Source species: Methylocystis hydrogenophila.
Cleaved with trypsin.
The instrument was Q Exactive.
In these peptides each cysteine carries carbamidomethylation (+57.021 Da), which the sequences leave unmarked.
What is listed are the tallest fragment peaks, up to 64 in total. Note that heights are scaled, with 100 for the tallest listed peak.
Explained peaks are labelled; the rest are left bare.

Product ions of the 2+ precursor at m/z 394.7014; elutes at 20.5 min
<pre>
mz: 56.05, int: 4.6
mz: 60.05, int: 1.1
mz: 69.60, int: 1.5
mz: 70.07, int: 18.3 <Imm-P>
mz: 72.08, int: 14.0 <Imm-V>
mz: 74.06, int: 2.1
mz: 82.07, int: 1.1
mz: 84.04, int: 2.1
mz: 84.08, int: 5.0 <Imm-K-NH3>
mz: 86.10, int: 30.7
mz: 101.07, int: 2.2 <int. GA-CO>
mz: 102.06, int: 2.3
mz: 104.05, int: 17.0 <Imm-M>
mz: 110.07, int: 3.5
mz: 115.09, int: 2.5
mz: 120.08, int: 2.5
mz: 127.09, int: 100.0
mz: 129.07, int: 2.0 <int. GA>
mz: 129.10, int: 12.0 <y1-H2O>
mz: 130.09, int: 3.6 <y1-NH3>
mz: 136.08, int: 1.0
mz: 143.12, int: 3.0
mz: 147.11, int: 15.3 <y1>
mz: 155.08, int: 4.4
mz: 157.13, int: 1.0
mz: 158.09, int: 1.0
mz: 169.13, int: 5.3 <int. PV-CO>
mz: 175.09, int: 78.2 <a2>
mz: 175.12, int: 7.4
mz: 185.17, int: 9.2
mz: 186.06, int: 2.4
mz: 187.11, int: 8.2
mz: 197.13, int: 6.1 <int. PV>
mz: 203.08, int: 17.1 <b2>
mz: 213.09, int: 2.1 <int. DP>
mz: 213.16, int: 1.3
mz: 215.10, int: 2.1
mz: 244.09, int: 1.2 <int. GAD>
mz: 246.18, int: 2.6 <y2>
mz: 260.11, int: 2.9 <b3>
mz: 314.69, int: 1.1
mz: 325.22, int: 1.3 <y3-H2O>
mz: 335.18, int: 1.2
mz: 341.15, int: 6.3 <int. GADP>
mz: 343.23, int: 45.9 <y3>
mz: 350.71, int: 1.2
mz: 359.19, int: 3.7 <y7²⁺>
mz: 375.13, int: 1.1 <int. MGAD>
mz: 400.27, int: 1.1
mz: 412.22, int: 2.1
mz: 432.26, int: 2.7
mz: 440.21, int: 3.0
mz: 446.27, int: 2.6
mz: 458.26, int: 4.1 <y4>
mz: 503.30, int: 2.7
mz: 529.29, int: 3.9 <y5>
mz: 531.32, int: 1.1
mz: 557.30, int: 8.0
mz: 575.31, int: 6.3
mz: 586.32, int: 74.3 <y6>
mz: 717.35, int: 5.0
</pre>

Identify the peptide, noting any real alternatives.
1) AMGADPVK (0.99)

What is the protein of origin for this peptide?
Pyruvate, phosphate dikinase (ppdK, A0A9W6GSG4, Methylocystis echinoides), residues 653 to 660; it is shared, with other genes numbering 2.

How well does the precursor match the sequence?
Theoretical m/z 394.7022; mass error -2.0 ppm.

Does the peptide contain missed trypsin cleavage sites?
Zero missed sites.

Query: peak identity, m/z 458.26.
You are looking at y4 at m/z 458.26, which corresponds to the last 4 residues (DPVK), charge 1+.